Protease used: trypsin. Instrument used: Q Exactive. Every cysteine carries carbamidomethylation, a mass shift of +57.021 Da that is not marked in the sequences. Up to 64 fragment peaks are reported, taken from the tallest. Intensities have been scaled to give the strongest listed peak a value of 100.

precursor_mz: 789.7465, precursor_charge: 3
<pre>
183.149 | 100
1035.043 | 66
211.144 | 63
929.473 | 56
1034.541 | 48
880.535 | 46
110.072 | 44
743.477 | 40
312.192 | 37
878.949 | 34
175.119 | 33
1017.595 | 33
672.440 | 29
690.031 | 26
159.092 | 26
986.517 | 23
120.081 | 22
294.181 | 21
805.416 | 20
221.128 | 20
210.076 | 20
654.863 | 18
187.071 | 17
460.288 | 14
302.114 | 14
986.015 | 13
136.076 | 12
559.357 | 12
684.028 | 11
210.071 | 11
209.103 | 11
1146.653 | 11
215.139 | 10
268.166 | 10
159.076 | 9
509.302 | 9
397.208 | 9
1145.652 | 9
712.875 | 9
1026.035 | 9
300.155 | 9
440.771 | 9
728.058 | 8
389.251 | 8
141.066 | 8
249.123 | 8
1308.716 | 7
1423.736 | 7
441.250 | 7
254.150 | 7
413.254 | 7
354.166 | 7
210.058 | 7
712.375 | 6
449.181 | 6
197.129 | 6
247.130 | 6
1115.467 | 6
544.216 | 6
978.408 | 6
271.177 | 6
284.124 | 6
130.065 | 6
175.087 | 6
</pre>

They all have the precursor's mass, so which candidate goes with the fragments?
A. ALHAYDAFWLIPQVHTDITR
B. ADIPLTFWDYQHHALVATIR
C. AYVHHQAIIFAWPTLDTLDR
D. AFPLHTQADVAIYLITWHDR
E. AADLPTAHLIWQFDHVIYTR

The answer is B. Matched b and y ion counts: 2 for A, 23 for B, 1 for C, 1 for D and 1 for E.

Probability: 99%
What each peak is: 110.072 Imm-H, 120.081 Imm-F, 136.076 Imm-Y, 159.076 a2+, 159.092 Imm-W, 175.119 y1+, 183.149 internal-IP-CO, 187.071 b2+, 197.129 internal-LT-H2O, 209.103 internal-HA, 211.144 internal-IP, 215.139 internal-LT, 221.128 internal-TF-CO, 249.123 internal-TF, 271.177 y2-NH3+, 294.181 internal-PLT-H2O, 300.155 b3+, 302.114 internal-WD, 312.192 internal-PLT, 389.251 y3+, 397.208 b4+, 440.771 y8++, 449.181 internal-FWD, 460.288 y4+, 509.302 y9++, 544.216 internal-DYQH, 559.357 y5+, 654.863 y11++, 672.440 y6+, 690.031 y17+++, 712.375 y12++, 712.875 y12++ iso1, 743.477 y7+, 805.416 y13++, 878.949 y14++, 880.535 y8+, 929.473 y15++, 986.015 y16++, 986.517 y16++ iso1, 1017.595 y9+, 1026.035 y17-NH3++, 1034.541 y17++, 1035.043 y17++ iso1, 1145.652 y10+, 1146.653 y10+ iso1, 1308.716 y11+, 1423.736 y12+